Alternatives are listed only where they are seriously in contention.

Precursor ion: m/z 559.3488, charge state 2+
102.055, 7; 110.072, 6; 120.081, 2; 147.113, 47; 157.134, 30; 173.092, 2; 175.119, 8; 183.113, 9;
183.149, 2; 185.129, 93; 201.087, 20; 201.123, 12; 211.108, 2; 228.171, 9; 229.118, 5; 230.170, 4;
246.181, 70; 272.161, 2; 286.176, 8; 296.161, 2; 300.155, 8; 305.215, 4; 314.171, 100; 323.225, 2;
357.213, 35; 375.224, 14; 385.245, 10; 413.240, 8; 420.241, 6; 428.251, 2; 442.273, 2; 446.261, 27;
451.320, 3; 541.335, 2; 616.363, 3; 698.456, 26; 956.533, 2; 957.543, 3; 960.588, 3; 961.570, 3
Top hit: (tmtpro)-DPVLTLR (80%); else something unlisted (20%)
Neutral mass: 1116.683 Da
Identified fragments: 175.119 -> y1 | 305.215 -> intact tag | 420.241 -> b1 | 616.363 -> b3 | 698.456 -> y6

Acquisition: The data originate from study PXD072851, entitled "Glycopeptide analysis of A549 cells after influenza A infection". Sample details: organism: Homo sapiens; influenza A virus; strain: A549; material: cells; fraction: F14. Proteins were proteolysed with trypsin. Fragmentation by HCD.